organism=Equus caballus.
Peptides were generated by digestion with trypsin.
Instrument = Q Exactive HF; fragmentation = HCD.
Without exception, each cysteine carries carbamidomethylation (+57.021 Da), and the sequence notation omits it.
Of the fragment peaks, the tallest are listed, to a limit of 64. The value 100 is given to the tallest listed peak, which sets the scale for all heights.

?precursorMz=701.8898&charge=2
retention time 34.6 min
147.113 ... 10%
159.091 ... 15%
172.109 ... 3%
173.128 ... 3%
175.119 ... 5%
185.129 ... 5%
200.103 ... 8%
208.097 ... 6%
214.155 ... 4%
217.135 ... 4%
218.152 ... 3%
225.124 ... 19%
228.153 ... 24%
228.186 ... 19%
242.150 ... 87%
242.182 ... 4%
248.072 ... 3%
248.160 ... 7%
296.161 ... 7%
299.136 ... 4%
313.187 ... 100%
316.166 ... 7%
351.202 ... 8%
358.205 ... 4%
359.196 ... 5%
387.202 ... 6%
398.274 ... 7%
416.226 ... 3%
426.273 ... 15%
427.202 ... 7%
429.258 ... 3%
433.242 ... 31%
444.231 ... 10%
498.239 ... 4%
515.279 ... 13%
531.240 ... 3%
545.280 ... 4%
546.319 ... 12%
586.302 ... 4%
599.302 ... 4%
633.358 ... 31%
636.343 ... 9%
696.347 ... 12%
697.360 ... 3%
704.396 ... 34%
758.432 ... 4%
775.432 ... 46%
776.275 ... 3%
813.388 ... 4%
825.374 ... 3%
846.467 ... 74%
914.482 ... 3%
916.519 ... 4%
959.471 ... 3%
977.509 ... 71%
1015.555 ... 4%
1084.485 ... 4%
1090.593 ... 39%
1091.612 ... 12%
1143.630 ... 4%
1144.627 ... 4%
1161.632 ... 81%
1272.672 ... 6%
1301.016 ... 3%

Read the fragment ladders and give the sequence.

The neutral mass of the precursor (m/z 701.8898, 2+) is 1401.765 Da.

y series from the C-terminal end, starting value H2O + H+ (19.018):
y1 147.113: +128.095 = K
y2 248.160: +101.047 = T
y4 433.242: +185.082 = a gap that may be A + N, or G + Q (this step gives no order)
y5 546.319: +113.077 = L/I
y6 633.358: +87.039 = S
y7 704.396: +71.038 = A
y8 775.432: +71.036 = A
y9 846.467: +71.035 = A
y10 977.509: +131.042 = M
y11 1090.593: +113.084 = L/I
y12 1161.632: +71.039 = A
The last y ion falls 241.14 short of MH+, which corresponds to a gap that may be L/I + Q (this step gives no order)

b series read N-terminus first; origin at a proton (1.007):
b2 242.150: +241.143 = a gap that may be L/I + Q (this step gives no order)
b3 313.187: +71.037 = A
b4 426.273: +113.086 = L/I

From these steps alone: [241.143 Da]ALMAAASL[185.082 Da]TK. L is written for L/I.

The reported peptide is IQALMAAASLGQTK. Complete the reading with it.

IQ weighs 241.143, for the gap of 241.143.
GQ weighs 185.080, for the gap of 185.082.
Whole peptide: calculated 1401.765 Da, measured 1401.765.

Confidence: 0.99
Assigned peaks: 147.113 y1, 172.109 int(QA-CO), 185.129 int(AL), 200.103 int(QA), 214.155 a2, 225.124 b2-NH3, 242.150 b2, 248.160 y2, 296.161 b3-NH3, 313.187 b3, 316.166 int(ALM), 358.205 y3-H2O, 359.196 y3-NH3, 398.274 a4, 426.273 b4, 433.242 y4, 444.231 int(QALM), 546.319 y5, 633.358 y6, 636.343 y13-H2O²⁺, 704.396 y7, 775.432 y8, 846.467 y9, 977.509 y10, 1090.593 y11, 1143.630 y12-H2O, 1144.627 y12-H2O 13C, 1161.632 y12, 1272.672 y13-NH3